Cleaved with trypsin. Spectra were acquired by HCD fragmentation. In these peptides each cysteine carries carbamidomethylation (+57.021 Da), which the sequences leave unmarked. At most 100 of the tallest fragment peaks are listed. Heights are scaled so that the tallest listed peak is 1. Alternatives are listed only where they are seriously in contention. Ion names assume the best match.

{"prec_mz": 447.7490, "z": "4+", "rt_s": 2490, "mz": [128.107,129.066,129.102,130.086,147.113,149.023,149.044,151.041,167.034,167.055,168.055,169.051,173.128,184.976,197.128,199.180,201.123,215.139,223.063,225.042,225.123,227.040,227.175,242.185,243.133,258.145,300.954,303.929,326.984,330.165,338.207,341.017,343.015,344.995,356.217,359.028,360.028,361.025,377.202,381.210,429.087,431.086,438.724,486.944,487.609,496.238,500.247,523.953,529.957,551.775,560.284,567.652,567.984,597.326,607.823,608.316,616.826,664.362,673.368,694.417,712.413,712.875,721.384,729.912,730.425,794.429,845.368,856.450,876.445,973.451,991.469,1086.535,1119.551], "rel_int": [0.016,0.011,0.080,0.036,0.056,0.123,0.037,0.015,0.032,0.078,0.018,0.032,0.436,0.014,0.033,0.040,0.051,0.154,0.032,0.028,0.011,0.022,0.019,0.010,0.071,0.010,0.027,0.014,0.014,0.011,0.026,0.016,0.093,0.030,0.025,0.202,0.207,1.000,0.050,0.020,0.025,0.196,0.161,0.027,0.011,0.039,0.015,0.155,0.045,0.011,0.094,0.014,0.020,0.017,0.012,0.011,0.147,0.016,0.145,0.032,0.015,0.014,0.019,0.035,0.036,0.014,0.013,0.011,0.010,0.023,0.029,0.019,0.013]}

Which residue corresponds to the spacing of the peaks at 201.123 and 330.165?
The peaks are 129.042 apart, matching glutamate (E) with residue mass 129.043.

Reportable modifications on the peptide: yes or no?
No modifications to list.

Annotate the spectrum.
147.113 [y1]; 377.202 [y3]; 381.210 [y6^2]; 876.445 [y7]; 438.724 [y7^2]; 991.469 [y8]; 496.238 [y8^2]; 560.284 [y9^2]; 616.826 [y10^2]; 673.368 [y11^2]; 729.912 [y12^2]; 486.944 [y12^3]; 794.429 [y13^2]; 529.957 [y13^3]; 567.652 [y14^3]; 201.123 [b2]; 330.165 [b3]; 129.102 [y1-H2O]; 130.086 [y1-NH3]; 258.145 [y2-H2O]; 973.451 [y8-H2O]; 551.775 [y9-NH3^2]; 607.823 [y10-H2O^2]; 608.316 [y10-NH3^2]; 664.362 [y11-H2O^2]; 173.128 [a2]; 338.207 [int(LEI-H2O)]; 356.217 [int(LEI)]; 500.247 [int(DDRL)]; 567.984 [y14^3 isotope]

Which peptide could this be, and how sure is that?
SLEILLKDDRLDTEK 99%

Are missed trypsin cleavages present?
The sequence shows 2: after K7 and R10.

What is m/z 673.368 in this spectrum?
The annotation at m/z 673.368 is y11^2, which stands for the last 11 residues (LLKDDRLDTEK), charge 2+.

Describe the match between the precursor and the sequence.
Expected m/z 447.7492; deviation -0.4 ppm.

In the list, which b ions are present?
b2 and b3.